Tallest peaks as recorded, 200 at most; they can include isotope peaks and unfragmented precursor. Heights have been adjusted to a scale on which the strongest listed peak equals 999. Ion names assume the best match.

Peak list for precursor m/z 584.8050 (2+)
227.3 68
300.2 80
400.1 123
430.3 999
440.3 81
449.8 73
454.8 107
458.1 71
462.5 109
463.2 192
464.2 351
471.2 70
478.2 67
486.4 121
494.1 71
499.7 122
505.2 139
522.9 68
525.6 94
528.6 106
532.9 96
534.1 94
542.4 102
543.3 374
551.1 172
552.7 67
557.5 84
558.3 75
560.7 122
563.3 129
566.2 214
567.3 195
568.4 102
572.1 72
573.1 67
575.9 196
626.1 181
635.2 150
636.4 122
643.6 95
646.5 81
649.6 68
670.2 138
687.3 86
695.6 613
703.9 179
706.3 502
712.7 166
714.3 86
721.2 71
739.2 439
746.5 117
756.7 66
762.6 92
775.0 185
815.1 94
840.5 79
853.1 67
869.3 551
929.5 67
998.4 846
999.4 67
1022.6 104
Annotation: y3 +PWK (430.3); y4 +L (543.3); y5 +Y (706.3); y6 +Y (869.3); y7 +E (998.4); y7^2+ (499.7); b3 +VAE (300.2); b4 +Y (463.2); b5 +Y (626.1); b6 +L (739.2); b8 +PW (1022.6); b6-18 (721.2); p-18^2+ (575.9); y7 isotope (999.4)
Match: VAEYYLPWK 0.99
Modifications: none
Formula: C59H81N11O14
Calculated monoisotopic mass: 1167.5964 Da
Share of listed intensity explained: 45%
Bond coverage: 6 of 8
Neutral mass: 1167.595 Da
Residues the ladder does not order: V1-A2, P7-W8

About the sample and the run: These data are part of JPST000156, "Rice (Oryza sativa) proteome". Species of origin: Oryza sativa. Sample conditions: material: undifferentiated cultured cells; extract: tryptic digest. Cleavage enzyme: trypsin. Data acquired on LTQ Orbitrap. Expect fragment mass errors of up to 0.5 m/z.